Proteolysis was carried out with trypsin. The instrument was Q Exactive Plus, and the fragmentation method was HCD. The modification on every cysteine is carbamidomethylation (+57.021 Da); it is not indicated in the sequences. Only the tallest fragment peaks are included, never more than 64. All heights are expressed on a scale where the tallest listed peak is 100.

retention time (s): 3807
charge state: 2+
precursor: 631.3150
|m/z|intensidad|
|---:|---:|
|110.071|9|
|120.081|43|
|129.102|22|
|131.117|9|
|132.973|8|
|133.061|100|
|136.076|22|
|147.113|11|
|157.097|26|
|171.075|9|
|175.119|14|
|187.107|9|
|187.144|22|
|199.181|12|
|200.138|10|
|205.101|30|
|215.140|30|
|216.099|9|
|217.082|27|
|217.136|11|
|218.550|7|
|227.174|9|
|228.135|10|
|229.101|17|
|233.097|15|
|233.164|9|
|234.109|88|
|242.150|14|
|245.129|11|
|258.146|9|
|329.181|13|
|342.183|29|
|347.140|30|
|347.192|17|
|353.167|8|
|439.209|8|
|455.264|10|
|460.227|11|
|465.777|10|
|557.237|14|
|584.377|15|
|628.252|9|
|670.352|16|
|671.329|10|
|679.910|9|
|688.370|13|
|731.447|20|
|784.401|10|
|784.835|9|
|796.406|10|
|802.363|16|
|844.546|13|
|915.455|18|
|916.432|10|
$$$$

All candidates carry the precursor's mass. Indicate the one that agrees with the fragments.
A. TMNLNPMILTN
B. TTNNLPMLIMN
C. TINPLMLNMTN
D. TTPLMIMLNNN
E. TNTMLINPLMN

Result: A, TMNLNPMILTN. Count the b and y ions that match: 10 for A, 1 for B, 5 for C, 1 for D and 2 for E.

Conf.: secure, 99%
Identified fragments: 133.061: y1, 187.144: internal LT-CO, 199.181: internal IL-CO, 200.138: internal NL-CO, 205.101: a2, 215.140: internal LT, 216.099: y2-H2O, 217.082: y2-NH3, 227.174: internal IL, 228.135: internal NL, 229.101: internal PM, 233.097: b2, 234.109: y2, 329.181: y3-H2O, 347.140: b3, 347.192: y3, 460.227: b4, 557.237: b5-NH3, 670.352: y6-H2O, 671.329: b6, 688.370: y6, 784.401: y7-H2O, 802.363: b7, 915.455: b8